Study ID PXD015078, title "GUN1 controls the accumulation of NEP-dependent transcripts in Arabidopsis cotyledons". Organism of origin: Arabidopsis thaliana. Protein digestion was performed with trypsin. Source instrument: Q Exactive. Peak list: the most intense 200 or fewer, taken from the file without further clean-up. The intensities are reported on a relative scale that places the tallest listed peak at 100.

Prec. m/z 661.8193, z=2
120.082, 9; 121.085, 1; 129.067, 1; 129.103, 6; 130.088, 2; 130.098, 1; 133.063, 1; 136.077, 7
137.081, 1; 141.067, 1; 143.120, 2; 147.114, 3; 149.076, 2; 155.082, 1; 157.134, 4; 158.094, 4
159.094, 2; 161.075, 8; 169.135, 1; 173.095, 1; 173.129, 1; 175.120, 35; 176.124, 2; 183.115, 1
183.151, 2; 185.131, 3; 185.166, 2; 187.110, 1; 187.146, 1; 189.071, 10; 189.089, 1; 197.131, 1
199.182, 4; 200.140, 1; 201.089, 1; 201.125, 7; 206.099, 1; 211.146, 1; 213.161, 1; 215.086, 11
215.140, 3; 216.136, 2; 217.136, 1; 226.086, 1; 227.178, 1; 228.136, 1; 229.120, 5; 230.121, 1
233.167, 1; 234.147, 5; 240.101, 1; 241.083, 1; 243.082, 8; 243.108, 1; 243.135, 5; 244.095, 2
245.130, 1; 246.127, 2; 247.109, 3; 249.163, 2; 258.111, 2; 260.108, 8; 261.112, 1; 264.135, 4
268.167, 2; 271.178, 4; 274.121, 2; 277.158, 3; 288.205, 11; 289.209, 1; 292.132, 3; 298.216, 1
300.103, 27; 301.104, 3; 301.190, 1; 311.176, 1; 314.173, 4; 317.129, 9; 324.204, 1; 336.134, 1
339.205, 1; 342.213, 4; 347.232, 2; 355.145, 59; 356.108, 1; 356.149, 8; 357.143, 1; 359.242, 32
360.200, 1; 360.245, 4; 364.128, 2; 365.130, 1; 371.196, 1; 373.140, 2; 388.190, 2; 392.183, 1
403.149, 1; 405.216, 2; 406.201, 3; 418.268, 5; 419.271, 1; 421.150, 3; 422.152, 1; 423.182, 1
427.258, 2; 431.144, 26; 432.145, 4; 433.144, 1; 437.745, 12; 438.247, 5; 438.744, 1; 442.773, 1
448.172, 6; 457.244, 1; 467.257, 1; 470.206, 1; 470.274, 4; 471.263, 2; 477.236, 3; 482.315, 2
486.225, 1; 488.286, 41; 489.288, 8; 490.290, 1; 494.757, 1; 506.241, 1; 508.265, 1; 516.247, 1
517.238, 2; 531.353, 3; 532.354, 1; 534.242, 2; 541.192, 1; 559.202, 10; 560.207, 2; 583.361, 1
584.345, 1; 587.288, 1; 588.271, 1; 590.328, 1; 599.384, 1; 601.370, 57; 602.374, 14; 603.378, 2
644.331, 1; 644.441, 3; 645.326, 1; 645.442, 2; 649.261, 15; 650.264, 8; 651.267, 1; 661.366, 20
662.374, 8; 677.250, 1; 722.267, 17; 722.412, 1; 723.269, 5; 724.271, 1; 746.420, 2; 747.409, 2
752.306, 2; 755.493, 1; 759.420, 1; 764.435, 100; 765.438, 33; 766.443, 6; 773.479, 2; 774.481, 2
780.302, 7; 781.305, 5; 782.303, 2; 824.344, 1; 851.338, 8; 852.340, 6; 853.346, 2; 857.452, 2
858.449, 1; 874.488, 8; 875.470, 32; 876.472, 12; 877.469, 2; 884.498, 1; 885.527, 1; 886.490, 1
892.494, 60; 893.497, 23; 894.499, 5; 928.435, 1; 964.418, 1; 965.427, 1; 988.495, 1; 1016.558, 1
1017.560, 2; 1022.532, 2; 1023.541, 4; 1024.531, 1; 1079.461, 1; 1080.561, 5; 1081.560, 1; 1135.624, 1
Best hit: C[+39.9949]VGMQYLEAIR
Assignment confidence: 75%
Also possible: another sequence or form 25%
Neutral mass: 1321.624 Da
Peak annotations:
136.077	Imm-Y
137.081	Imm-Y M+1
157.134	int(AI-CO)
158.094	y(1)-NH3
161.075	int(GM-CO)
173.095	int(EA-CO)
175.120	y(1)
176.124	y(1) M+1
185.131	int(AI)
189.071	int(GM)
201.089	int(EA)
215.086	a(2)
215.140	int(LE-CO)
243.082	b(2)
243.135	int(LE)
249.163	int(YL-CO)
260.108	int(MQ)
261.112	int(MQ) M+1
264.135	int(QY-CO)
271.178	y(2)-NH3
277.158	int(YL)
288.205	y(2)
289.209	y(2) M+1
292.132	int(QY)
300.103	b(3)
301.104	b(3) M+1
301.190	y(5)²⁺
314.173	int(LEA)
317.129	int(GMQ)
342.213	y(3)-NH3
359.242	y(3)
360.245	y(3) M+1
388.190	int(YLE-H2O)
403.149	a(4)
405.216	int(QYL)
406.201	int(YLE)
427.258	int(LEAI)
431.144	b(4)
432.145	b(4) M+1
433.144	b(4) M+2
437.745	y(7)-H2O²⁺
438.247	y(7)-H2O²⁺ M+1
470.274	y(4)-H2O
471.263	y(4)-NH3
477.236	int(YLEA)
488.286	y(4)
489.288	y(4) M+1
490.290	y(4) M+2
541.192	b(5)-H2O
559.202	b(5)
560.207	b(5) M+1
583.361	y(5)-H2O
584.345	y(5)-NH3
601.370	y(5)
602.374	y(5) M+1
603.378	y(5) M+2
722.267	b(6)
723.269	b(6) M+1
724.271	b(6) M+2
746.420	y(6)-H2O
747.409	y(6)-NH3
764.435	y(6)
765.438	y(6) M+1
766.443	y(6) M+2
874.488	y(7)-H2O
875.470	y(7)-NH3
876.472	y(7)-NH3 M+1
877.469	y(7)-NH3 M+2
892.494	y(7)
893.497	y(7) M+1
894.499	y(7) M+2
1023.541	y(8)
1080.561	y(9)
1081.560	y(9) M+1